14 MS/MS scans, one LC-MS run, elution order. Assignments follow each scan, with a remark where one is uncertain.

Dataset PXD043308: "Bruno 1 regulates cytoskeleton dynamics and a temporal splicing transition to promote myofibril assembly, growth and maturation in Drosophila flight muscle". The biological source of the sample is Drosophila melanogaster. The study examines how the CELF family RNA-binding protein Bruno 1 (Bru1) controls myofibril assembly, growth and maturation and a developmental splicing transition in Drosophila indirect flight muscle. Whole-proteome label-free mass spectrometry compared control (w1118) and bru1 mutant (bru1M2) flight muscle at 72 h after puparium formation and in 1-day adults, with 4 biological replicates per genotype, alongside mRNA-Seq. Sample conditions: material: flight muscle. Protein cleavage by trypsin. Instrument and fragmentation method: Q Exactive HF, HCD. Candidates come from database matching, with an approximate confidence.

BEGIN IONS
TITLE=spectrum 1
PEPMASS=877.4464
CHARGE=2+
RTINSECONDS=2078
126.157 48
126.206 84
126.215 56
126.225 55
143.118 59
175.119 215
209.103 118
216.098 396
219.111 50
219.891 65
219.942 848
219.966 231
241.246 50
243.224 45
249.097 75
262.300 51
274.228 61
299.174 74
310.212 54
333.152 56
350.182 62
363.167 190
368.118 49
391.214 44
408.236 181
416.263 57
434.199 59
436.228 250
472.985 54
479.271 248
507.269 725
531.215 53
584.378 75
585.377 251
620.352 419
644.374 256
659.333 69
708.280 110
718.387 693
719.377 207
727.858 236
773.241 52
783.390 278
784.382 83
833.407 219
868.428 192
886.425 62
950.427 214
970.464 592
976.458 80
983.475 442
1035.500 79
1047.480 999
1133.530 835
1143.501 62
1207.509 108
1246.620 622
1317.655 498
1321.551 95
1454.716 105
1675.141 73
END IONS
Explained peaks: 143.12 = a2 | 175.12 = y1 | 209.10 = internal HA | 299.17 = b3 | 408.24 = a4 | 436.23 = b4 | 479.27 = a5 | 507.27 = b5 | 620.35 = b6 | 659.33 = y13²⁺ | 718.39 = y8 | 727.86 = y14²⁺ | 783.39 = y15-NH3²⁺ | 833.41 = y9 | 868.43 = parent-NH3²⁺ | 970.46 = y10 | 1035.50 = b9 | 1133.53 = y11 | 1246.62 = y12 | 1317.66 = y13 | 1454.72 = y14
Best candidate: AVQHAIYHDGSSGGVVR as its M+1 isotope, probability 99%
Monoisotopic mass: 1751.8703 Da
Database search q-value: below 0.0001

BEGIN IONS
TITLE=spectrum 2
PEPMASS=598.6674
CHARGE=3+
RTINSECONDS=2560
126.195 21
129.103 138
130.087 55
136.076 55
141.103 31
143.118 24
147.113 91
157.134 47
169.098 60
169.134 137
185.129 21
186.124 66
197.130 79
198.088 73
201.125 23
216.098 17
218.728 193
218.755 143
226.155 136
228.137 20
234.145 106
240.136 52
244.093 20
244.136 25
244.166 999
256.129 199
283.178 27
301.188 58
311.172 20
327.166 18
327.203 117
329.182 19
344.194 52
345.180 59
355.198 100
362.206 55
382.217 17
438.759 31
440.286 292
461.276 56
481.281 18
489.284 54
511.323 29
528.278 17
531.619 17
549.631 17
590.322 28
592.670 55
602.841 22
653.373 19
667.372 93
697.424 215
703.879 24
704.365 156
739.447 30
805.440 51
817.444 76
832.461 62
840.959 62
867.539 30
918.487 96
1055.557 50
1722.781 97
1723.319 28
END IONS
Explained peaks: 129.10 = y1-H2O | 130.09 = y1-NH3 | 147.11 = y1 | 157.13 = a2 | 185.13 = b2 | 234.15 = y2 | 311.17 = internal TLN-H2O | 329.18 = internal TLN | 344.19 = y3-H2O | 345.18 = y3-NH3 | 362.21 = y3 | 438.76 = b7²⁺ | 461.28 = y4 | 481.28 = b4-NH3 | 489.28 = b8²⁺ | 528.28 = y9²⁺ | 590.32 = y5 | 592.67 = parent-H2O³⁺ | 602.84 = b10²⁺ | 667.37 = b11²⁺ | 703.88 = y12-H2O²⁺ | 704.37 = y6 | 739.45 = b6 | 805.44 = y13²⁺ | 817.44 = y7 | 840.96 = y14²⁺ | 918.49 = y8 | 1055.56 = y9
Best candidate: IAK(cam)QLQHTLNEVQSK, probability 75%

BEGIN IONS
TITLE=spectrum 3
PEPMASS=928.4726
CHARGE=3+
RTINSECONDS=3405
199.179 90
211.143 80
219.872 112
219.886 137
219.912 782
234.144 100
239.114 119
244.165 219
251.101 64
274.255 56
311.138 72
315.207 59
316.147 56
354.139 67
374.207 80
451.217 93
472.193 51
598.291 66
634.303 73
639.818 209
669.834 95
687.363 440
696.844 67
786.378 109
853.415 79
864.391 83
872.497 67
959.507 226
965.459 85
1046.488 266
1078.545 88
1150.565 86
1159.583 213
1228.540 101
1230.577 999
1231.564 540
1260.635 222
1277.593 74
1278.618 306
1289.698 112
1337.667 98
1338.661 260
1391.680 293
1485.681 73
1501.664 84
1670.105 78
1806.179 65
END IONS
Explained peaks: 199.18 = a2 | 234.14 = y2 | 239.11 = y4²⁺ | 639.82 = b11²⁺ | 687.36 = y6 | 959.51 = y9 | 965.46 = b8 | 1078.55 = b9 | 1159.58 = y11 | 1260.64 = y12 | 1278.62 = b11 | 1391.68 = y13
Best candidate: LIEQHSQEIAEIMTAESGKPINESK as its M+1 isotope, probability 90%
Monoisotopic mass: 2781.3855 Da
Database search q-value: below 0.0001

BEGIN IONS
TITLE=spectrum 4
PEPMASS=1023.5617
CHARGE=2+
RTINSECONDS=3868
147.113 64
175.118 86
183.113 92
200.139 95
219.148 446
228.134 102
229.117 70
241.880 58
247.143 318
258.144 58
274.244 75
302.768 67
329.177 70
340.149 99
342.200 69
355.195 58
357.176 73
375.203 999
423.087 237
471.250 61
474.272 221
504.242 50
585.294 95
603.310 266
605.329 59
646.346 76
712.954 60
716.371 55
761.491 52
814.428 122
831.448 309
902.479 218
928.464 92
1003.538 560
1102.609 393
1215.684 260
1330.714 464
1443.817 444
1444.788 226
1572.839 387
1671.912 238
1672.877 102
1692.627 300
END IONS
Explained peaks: 147.11 = y1 | 200.14 = internal VQ-CO | 219.15 = a2 | 228.13 = internal VQ | 229.12 = internal VE | 247.14 = b2 | 258.14 = y2-H2O | 342.20 = internal VEI | 357.18 = internal QVE | 375.20 = b3 | 474.27 = b4 | 585.29 = b5-H2O | 603.31 = b5 | 646.35 = y5 | 814.43 = y6-NH3 | 831.45 = y6 | 902.48 = y7 | 1003.54 = y8 | 1102.61 = y9 | 1330.71 = y11 | 1443.82 = y12 | 1572.84 = y13 | 1671.91 = y14
Best candidate: FVQVEIDLVTAK(cam)EQLEK, probability 70%

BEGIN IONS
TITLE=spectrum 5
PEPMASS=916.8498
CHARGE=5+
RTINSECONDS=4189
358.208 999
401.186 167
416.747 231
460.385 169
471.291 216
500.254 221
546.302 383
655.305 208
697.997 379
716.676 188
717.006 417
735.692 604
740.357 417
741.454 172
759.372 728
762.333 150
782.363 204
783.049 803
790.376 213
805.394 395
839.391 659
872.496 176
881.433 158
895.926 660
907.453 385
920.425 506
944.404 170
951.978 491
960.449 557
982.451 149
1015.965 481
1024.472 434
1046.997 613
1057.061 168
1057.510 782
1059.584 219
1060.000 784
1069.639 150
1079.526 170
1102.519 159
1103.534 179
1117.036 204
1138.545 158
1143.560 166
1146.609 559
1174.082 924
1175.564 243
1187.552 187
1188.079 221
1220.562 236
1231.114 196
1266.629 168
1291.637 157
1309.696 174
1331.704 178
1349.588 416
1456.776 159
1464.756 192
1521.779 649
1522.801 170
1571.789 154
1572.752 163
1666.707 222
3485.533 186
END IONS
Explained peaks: 546.30 = y5 | 655.31 = b17³⁺ | 782.36 = y13²⁺ | 790.38 = b14²⁺ | 805.39 = y7 | 839.39 = y14²⁺ | 895.93 = y15²⁺ | 920.43 = y8 | 944.40 = b8 | 960.45 = y16²⁺ | 982.45 = b17²⁺ | 1015.97 = y17-NH3²⁺ | 1024.47 = y17²⁺ | 1047.00 = b18²⁺ | 1057.51 = b9 | 1060.00 = y18²⁺ | 1103.53 = b19²⁺ | 1143.56 = y20-NH3²⁺ | 1220.56 = y10 | 1231.11 = b22²⁺ | 1266.63 = b23²⁺ | 1349.59 = y11
Best candidate: KHEAFESDLAAHQDRVEQ(deam)IAAIAQELNTLEYHDC(cam)VSVNAR as its M+1 isotope, probability 45% or KHEAFESDLAAHQDRVEQIAAIAQELNTLEYHDC(cam)VSVNAR as its M+2 isotope, probability 30% or KHEAFESDLAAHQ(deam)DRVEQIAAIAQELNTLEYHDC(cam)VSVNAR as its M+1 isotope, probability 10%

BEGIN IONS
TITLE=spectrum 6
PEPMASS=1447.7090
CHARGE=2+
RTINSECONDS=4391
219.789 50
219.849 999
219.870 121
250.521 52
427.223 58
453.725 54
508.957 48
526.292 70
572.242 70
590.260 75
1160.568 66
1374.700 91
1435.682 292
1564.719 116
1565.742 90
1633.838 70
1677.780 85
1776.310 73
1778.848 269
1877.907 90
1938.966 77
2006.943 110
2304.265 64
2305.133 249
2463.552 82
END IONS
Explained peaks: 572.24 = b6-H2O | 590.26 = b6 | 1435.68 = y13 | 1564.72 = y14 | 1677.78 = y15 | 1778.85 = y16 | 1877.91 = y17 | 2006.94 = y18
Best candidate: MGNSLSPTVEVTLEGDTYTLTTTSTFK as its M+1 isotope, probability 60%

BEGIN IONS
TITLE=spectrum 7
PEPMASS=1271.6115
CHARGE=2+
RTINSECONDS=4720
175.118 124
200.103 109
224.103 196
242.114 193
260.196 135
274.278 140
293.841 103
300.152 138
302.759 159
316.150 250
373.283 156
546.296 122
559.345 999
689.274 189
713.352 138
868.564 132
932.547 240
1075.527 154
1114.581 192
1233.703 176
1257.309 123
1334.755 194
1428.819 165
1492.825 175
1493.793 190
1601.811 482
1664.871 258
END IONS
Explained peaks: 200.10 = internal AQ | 242.11 = b3-H2O | 260.20 = y2 | 300.15 = internal IGE | 373.28 = y3 | 559.35 = y5 | 689.27 = b7 | 932.55 = y8 | 1233.70 = y11 | 1334.76 = y12 | 1428.82 = y14-CH4SO | 1492.83 = y14 | 1664.87 = y16
Best candidate: ASTAQDDSTGDGTTTTVM(ox)LIGELLK as its M+1 isotope, probability 80% or ASTAQ(deam)DDSTGDGTTTTVM(ox)LIGELLK, probability 10%

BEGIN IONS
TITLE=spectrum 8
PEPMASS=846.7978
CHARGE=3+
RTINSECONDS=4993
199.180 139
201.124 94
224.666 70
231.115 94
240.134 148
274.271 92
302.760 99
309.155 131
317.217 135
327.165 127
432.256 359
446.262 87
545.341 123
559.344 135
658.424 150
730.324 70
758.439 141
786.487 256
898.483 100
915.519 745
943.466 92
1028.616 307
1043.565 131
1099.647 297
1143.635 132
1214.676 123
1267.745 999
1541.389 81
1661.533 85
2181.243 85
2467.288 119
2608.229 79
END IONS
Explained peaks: 199.18 = a2 | 201.12 = internal SL | 240.13 = internal PAA | 309.16 = internal PTQ-H2O | 327.17 = internal PTQ | 432.26 = y4 | 545.34 = y5 | 658.42 = y6 | 786.49 = y7 | 898.48 = y8-NH3 | 915.52 = y8 | 943.47 = b9 | 1028.62 = y9 | 1099.65 = y10 | 1267.75 = y12
Best candidate: LLDANSESLPTQPAAIEQLLGSLR as its M+2 isotope, probability 90%
Monoisotopic mass: 2535.3544 Da
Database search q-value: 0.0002

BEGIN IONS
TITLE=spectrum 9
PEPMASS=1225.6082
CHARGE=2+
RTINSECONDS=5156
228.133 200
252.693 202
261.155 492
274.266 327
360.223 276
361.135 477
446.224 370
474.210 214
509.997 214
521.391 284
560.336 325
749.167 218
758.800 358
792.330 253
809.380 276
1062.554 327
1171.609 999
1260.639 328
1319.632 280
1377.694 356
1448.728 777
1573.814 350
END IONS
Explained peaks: 228.13 = internal LN | 261.16 = y2 | 360.22 = y3 | 361.14 = b4 | 446.22 = a5 | 474.21 = b5 | 560.34 = y5 | 1062.55 = y9 | 1377.69 = y12 | 1448.73 = y13
Best candidate: SASDILNNWATDVNQLM(ox)SLVNK as its M+1 isotope, probability 90%
Monoisotopic mass: 2448.1955 Da
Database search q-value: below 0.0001

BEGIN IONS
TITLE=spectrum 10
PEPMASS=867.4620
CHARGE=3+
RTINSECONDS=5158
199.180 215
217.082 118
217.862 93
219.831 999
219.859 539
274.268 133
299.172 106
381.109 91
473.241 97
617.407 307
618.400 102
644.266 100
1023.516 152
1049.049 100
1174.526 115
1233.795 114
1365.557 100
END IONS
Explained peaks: 617.41 = y11²⁺ | 644.27 = b5 | 1233.80 = y11 | 1365.56 = b12
Best candidate: HYEVDFVGDSSEPPVLIAELILR as its M+2 isotope, probability 60%

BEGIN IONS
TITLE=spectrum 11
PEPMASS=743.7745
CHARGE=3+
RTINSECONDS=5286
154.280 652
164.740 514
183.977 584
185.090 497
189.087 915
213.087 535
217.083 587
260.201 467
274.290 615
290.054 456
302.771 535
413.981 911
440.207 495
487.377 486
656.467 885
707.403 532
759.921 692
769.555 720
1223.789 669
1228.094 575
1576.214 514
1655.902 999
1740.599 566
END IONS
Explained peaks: 189.09 = a2 | 217.08 = b2 | 260.20 = y2 | 656.47 = y6 | 769.56 = y7 | 1223.79 = y12
Best candidate: DTPDNLVIHGNLAVLGLLLLK as its M+1 isotope, probability 90%
Monoisotopic mass: 2227.2940 Da
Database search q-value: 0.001

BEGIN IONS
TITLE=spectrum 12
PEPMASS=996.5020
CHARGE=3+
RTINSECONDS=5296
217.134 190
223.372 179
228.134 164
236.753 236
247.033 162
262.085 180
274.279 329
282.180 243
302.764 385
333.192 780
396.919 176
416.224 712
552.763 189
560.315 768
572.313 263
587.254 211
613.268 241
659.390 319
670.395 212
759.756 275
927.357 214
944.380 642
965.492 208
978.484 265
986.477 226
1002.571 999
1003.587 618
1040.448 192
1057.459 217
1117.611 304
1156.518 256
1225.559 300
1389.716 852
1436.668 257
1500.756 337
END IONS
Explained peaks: 228.13 = internal LN | 262.09 = b2 | 333.19 = y2 | 560.32 = y4 | 587.25 = b5 | 659.39 = y5 | 670.40 = internal PFVVNI | 927.36 = b8-NH3 | 944.38 = b8 | 1002.57 = y8 | 1040.45 = b9-NH3 | 1057.46 = b9 | 1117.61 = y9 | 1156.52 = b10 | 1225.56 = b11-H2O | 1389.72 = y12 | 1500.76 = y13-NH3
Best candidate: NM(ox)DPLNENIVSLLQGSQDPFVVNIWK as its M+1 isotope, probability 75% or NM(ox)DPLNENIVSLLQ(deam)GSQDPFVVNIWK, probability 10%

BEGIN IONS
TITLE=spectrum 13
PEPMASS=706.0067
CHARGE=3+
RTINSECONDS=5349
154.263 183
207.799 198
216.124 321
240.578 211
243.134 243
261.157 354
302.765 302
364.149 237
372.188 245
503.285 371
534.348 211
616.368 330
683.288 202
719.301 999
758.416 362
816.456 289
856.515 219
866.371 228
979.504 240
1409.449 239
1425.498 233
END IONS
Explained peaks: 243.13 = internal IE | 261.16 = y2 | 364.15 = internal AEY | 372.19 = y3-H2O | 503.29 = y4 | 616.37 = y5 | 719.30 = b6 | 866.37 = b7 | 979.50 = y8
Best candidate: QNVFDDFQAAAEYLIENK as its M+1 isotope, probability 90%
Monoisotopic mass: 2113.9956 Da
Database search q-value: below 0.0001

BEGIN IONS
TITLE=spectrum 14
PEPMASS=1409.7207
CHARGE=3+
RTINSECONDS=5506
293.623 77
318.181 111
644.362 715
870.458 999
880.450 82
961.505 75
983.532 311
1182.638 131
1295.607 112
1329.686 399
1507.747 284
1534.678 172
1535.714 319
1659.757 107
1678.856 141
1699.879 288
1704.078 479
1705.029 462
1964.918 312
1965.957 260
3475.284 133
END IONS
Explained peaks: 318.18 = internal VFA | 644.36 = y6 | 870.46 = y8 | 983.53 = y9 | 1182.64 = y11 | 1295.61 = b12 | 1329.69 = y12 | 1507.75 = b14 | 1678.86 = b32²⁺ | 1699.88 = y16
Best candidate: HEWVEVVSGSNAIVGISSYAQEALGDVVFAQLPEPGTELK as its M+1 isotope, probability 60%